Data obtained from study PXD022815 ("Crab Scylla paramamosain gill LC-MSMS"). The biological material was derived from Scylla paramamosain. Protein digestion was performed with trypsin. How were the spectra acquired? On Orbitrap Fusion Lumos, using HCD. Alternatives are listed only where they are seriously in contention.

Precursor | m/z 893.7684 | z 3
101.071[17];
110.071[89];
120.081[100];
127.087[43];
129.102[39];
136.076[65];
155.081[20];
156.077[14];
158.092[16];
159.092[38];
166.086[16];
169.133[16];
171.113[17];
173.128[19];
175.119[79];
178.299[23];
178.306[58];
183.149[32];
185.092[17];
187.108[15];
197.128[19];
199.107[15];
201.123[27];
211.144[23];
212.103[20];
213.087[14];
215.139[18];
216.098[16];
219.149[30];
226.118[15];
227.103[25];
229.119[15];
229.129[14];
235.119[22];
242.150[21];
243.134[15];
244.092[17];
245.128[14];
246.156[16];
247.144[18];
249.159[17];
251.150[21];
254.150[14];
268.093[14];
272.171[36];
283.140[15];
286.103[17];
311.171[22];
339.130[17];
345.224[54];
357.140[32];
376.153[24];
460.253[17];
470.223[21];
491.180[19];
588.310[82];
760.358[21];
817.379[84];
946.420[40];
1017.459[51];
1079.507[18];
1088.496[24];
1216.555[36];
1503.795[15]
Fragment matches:
120.081	immonium F
158.092	y1-NH3
175.119	y1
219.149	a2
242.150	internal AGI
244.092	internal EGG
246.156	y2
247.144	b2
345.224	y3
376.153	internal DLM[Oxidation]
460.253	y4
491.180	internal DLM[Oxidation]D
588.310	y6
760.358	y8
817.379	y9
946.420	y10
1017.459	y11
1079.507	b10
1088.496	y12
1216.555	y14
Suggested sequence: VFTAGIDLM[Oxidation]DLASIGAAAEGGDGADVAR (fairly confident)
Mods: oxidation on M9
Formula: C113H183N31O42S
Error: -0.9 ppm
Backbone bonds with an ion: 13 of 27
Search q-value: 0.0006
Neutral mass: 2678.283 Da